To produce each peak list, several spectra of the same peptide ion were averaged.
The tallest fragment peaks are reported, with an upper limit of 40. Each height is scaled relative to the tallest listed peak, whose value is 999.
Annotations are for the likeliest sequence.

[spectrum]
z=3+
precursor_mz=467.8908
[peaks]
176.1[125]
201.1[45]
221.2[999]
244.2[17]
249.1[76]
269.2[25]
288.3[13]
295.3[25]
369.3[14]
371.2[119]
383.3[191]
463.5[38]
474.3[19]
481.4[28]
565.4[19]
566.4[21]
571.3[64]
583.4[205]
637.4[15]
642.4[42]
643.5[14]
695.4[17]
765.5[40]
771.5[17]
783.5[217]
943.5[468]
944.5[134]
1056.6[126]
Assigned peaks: 221.2 -> a2+; 249.1 -> b2+; 295.3 -> y2-NH3+; 383.3 -> y3+; 463.5 -> y8-H2O++; 566.4 -> y5-NH3+; 583.4 -> y5+; 765.5 -> y7-H2O+; 783.5 -> y7+; 943.5 -> y8+; 944.5 -> y8+ M+1; 1056.6 -> y9+
Possible identities:
- TFPLC[Carbamidomethyl]EAAEAHR (0.99)
Chemical formula: C60H92N18O19S
Calculated monoisotopic mass: 1400.6507 Da
Share of listed intensity explained: 81%
Backbone bonds with an ion: 6 of 11

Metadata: The sample originates from Zea mays. The fragments were produced by HCD. Fragment masses are of low resolution, good to about 0.5 m/z.